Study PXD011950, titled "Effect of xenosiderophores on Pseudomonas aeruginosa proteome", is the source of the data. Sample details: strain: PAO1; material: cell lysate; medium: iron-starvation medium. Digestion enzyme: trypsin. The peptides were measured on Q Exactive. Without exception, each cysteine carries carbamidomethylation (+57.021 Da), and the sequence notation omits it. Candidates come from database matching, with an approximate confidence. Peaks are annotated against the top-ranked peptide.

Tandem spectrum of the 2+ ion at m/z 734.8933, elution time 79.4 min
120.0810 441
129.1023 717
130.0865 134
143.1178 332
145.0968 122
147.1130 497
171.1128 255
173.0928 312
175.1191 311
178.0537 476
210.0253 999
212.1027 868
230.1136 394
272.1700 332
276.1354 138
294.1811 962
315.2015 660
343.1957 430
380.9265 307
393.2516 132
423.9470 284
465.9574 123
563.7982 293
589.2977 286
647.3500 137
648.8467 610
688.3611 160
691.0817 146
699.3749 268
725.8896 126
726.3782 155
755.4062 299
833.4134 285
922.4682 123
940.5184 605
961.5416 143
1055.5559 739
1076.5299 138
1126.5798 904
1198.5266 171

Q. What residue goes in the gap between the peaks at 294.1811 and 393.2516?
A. With a residue mass of 99.0684, valine (V) matches the gap of 99.0705.

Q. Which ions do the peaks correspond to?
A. 147.1130 [y1 +K], 294.1811 [y2 +F], 393.2516 [y3 +V], 755.4062 [y6 +SQF], 940.5184 [y8 +GK], 1055.5559 [y9 +D], 1126.5798 [y10 +A], 563.7982 [y10++], 648.8467 [y12++ +GL], 699.3749 [y13++ +T], 173.0928 [b2 +AT], 230.1136 [b3 +G], 343.1957 [b4 +L], 1076.5299 [b11], 129.1023 [y1-H2O], 130.0865 [y1-NH3], 212.1027 [b3-H2O], 145.0968 [a2], 315.2015 [a4], 725.8896 [precursor-H2O++], 726.3782 [precursor-NH3++], 143.1178 [internal-GL-CO], 171.1128 [internal-GL], 276.1354 [internal-QF], 120.0810 [immonium F]

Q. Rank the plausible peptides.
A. ATGLADGKSQFVFK
Assignment confidence: 0.99
Other possibilities: none close